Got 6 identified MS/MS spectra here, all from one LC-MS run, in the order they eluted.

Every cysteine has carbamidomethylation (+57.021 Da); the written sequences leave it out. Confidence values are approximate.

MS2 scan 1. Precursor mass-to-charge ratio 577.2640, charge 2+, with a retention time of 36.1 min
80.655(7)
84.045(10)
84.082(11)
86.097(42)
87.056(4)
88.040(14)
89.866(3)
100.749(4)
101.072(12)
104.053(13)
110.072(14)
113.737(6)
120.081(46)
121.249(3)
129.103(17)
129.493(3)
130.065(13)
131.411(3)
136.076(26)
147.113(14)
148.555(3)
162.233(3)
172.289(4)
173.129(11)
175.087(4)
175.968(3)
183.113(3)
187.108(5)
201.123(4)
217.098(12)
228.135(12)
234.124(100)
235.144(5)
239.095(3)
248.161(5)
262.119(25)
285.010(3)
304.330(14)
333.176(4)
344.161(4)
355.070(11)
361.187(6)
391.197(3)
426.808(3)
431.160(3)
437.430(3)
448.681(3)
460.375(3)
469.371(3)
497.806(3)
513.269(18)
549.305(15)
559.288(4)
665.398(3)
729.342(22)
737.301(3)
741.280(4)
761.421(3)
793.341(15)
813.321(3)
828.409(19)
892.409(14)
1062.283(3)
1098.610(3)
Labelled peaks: 147.113 [y1], 333.176 [y3], 793.341 [y7], 892.409 [y8], 262.119 [b2], 361.187 [b3], 129.103 [y1-H2O], 513.269 [y5-CH4SO], 729.342 [y7-CH4SO], 828.409 [y8-CH4SO], 344.161 [b3-NH3], 87.056 [a1], 234.124 [a2], 431.160 [int. EPM(+15.99)G], 84.045 [imm. E-H2O], 84.082 [imm. K-NH3], 104.053 [imm. M], 120.081 [imm. F]
Assignment: NFVSEPM(+15.99)GEK (highly likely, 90%)

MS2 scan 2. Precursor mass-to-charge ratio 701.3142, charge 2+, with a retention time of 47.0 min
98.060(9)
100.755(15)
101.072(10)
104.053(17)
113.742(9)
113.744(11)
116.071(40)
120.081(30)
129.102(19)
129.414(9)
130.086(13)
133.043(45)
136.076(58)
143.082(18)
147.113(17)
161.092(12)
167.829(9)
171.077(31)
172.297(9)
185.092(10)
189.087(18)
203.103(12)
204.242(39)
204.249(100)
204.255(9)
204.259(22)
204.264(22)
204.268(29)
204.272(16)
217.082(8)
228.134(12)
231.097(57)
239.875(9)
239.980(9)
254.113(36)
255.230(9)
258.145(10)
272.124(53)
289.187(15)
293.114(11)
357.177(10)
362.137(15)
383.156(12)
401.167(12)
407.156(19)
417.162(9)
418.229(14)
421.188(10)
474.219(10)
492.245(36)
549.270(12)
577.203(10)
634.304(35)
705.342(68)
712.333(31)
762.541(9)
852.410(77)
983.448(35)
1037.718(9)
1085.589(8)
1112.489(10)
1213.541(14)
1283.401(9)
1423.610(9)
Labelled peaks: 147.113 [y1], 289.187 [y3], 418.229 [y4], 634.304 [y6], 705.342 [y7], 852.410 [y8], 983.448 [y9], 1112.489 [y10], 1213.541 [y11], 189.087 [b2], 129.102 [y1-H2O], 130.086 [y1-NH3], 171.077 [b2-H2O], 272.124 [b3-H2O], 401.167 [b4-H2O], 161.092 [a2], 362.137 [int. TEM], 417.162 [int. ASEE], 104.053 [imm. M], 120.081 [imm. F]
Assignment: STTEMFASEEAAK (almost certain, 99%)

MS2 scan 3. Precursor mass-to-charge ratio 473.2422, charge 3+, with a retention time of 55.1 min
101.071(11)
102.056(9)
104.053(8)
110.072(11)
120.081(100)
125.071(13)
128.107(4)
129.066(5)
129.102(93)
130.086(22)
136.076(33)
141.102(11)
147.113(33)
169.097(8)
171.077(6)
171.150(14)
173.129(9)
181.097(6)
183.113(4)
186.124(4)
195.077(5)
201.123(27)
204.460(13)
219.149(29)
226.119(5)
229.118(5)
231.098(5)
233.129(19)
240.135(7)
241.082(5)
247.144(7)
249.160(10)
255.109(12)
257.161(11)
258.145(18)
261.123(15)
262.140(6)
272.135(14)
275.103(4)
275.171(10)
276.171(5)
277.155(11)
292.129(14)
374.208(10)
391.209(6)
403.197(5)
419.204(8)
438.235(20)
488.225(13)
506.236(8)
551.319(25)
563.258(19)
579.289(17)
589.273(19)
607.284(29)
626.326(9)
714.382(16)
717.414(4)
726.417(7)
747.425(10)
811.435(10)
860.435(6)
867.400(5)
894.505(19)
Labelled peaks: 147.113 [y1], 275.171 [y2], 438.235 [y3], 551.319 [y4], 714.382 [y5], 811.435 [y6], 272.135 [b2], 419.204 [b3], 506.236 [b4], 607.284 [b5], 867.400 [b7], 129.102 [y1-H2O], 130.086 [y1-NH3], 257.161 [y2-H2O], 258.145 [y2-NH3], 255.109 [b2-NH3], 488.225 [b4-H2O], 589.273 [b5-H2O], 391.209 [a3], 579.289 [a5], 233.129 [int. PY-CO], 249.160 [int. YL-CO], 261.123 [int. PY], 277.155 [int. YL], 292.129 [int. YQ], 374.208 [int. PYL], 101.071 [imm. Q], 120.081 [imm. F], 136.076 [imm. Y]
Assignment: DRFSTPYLYQK (almost certain, 99%)

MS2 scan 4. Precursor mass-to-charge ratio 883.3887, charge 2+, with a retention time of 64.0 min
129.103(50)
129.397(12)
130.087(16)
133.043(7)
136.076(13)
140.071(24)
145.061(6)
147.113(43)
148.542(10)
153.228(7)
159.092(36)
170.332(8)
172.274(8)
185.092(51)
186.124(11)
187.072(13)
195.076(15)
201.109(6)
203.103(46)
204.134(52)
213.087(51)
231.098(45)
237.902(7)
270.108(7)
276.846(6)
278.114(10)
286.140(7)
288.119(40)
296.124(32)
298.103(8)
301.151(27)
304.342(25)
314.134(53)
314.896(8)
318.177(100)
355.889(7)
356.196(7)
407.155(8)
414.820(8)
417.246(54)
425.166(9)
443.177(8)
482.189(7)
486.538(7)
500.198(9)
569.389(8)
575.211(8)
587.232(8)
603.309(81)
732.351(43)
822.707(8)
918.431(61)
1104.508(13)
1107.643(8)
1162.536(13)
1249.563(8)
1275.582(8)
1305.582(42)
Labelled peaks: 147.113 [y1], 204.134 [y2], 318.177 [y3], 417.246 [y4], 603.309 [y6], 732.351 [y7], 918.431 [y8], 1104.508 [y9], 1305.582 [y12], 231.098 [b2], 129.103 [y1-H2O], 130.087 [y1-NH3], 186.124 [y2-H2O], 301.151 [y3-NH3], 213.087 [b2-H2O], 314.134 [b3-H2O], 443.177 [b4-H2O], 500.198 [b5-H2O], 587.232 [b6-H2O], 203.103 [a2], 145.061 [int. GS], 187.072 [int. EG], 270.108 [int. TEG-H2O], 286.140 [int. GEV], 288.119 [int. TEG], 159.092 [imm. W]
Assignment: ETTEGSGWWEGEVNGK (almost certain, 99%)

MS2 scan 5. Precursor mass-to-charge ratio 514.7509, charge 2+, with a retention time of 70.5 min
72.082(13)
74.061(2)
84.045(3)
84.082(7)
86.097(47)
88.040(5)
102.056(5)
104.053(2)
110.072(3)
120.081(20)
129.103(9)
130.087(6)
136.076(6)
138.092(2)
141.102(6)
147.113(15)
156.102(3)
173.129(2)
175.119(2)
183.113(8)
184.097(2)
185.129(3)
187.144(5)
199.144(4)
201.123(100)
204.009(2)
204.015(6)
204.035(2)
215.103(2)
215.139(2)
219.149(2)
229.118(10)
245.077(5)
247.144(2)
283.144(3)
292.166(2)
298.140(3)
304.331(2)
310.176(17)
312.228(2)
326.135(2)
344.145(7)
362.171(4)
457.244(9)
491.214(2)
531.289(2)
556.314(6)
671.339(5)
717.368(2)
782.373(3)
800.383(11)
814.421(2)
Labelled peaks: 147.113 [y1], 310.176 [y2], 457.244 [y3], 556.314 [y4], 671.339 [y5], 800.383 [y6], 229.118 [b2], 129.103 [y1-H2O], 130.087 [y1-NH3], 292.166 [y2-H2O], 782.373 [y6-H2O], 88.040 [a1], 201.123 [a2], 215.103 [int. DV], 219.149 [int. VF-CO], 245.077 [int. ED], 247.144 [int. VF], 326.135 [int. EDV-H2O], 344.145 [int. EDV], 362.171 [int. DVF], 491.214 [int. EDVF], 72.082 [imm. V], 84.045 [imm. E-H2O], 84.082 [imm. K-NH3], 86.097 [imm. L/I], 102.056 [imm. E], 120.081 [imm. F], 136.076 [imm. Y]
Assignment: DLEDVFYK (almost certain, 99%)

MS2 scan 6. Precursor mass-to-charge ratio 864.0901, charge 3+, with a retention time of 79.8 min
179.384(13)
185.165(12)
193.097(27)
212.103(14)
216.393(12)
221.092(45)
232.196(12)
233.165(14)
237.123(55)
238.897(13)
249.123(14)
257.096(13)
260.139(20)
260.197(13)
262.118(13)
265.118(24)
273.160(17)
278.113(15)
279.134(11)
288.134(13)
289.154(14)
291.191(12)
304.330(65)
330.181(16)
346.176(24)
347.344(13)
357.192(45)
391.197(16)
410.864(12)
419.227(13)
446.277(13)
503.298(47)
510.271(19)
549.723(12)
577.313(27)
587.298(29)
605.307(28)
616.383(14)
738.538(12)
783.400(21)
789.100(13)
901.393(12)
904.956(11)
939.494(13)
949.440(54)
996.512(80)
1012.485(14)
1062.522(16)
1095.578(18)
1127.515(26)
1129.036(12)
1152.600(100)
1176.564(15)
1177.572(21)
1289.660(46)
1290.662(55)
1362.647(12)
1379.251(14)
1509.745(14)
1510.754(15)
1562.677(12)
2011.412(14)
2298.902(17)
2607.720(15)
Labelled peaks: 783.400 [y7], 939.494 [y9], 996.512 [y10], 1095.578 [y11], 1152.600 [y12], 1289.660 [y13], 1509.745 [y15], 1129.036 [y24 2+], 391.197 [b4], 262.118 [int. GFG], 278.113 [int. GYG], 1290.662 [y13 isotope], 1510.754 [y15 isotope]
Assignment: LGYGFGGMGGLAGYHGVGGVTGTSVYR (highly likely, 90%)

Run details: The proteins underwent trypsin digestion. What were the spectra measured on? Q Exactive.